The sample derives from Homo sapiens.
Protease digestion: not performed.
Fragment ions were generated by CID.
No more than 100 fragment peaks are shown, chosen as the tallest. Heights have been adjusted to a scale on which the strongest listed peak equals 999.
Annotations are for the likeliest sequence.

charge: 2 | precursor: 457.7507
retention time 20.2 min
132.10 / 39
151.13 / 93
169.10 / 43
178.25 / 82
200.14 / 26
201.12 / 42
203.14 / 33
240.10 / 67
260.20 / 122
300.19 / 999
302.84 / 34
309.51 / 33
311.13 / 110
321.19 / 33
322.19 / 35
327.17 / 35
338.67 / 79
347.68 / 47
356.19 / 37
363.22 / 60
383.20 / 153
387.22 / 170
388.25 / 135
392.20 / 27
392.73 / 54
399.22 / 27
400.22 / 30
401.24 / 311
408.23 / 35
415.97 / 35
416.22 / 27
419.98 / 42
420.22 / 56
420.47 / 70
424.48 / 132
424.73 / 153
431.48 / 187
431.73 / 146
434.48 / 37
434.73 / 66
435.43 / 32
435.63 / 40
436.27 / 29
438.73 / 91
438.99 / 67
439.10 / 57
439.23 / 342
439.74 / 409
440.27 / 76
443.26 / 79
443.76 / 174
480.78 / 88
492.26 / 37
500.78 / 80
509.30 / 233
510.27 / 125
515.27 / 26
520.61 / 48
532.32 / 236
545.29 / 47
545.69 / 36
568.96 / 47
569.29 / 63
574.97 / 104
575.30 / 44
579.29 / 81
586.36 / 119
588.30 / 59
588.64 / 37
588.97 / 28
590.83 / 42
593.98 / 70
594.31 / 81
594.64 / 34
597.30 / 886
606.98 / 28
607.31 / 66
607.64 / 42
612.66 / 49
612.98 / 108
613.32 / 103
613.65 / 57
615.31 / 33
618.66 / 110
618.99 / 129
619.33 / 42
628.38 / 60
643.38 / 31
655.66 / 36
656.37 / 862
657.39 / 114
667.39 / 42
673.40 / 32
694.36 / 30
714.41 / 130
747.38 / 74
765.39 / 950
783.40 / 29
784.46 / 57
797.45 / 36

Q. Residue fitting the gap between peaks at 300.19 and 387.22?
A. The observed gap, 87.03, agrees with the residue mass of serine (S), 87.03.

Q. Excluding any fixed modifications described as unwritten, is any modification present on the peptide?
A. No, there is none to report.

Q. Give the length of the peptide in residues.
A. Residue count: 9.

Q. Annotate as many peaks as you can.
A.
ion	m/z
y1 +L	132.10
y2 +A	203.14
y3 +P	300.19
y4 +S	387.22
y6 +KA	586.36
y7 +A	657.39
b6	615.31
b8 +PA	783.40
b8(2+)	392.20
b2-H2O	240.10
b3-H2O	311.13
b4-H2O	439.23
b5-H2O	510.27
b6-H2O	597.30
b7-H2O	694.36
b7-H2O(2+)	347.68
b8-H2O	765.39
b8-H2O(2+)	383.20
internal ASPA	327.17

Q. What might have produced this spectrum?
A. EQAKASPAL
Confidence: 0.99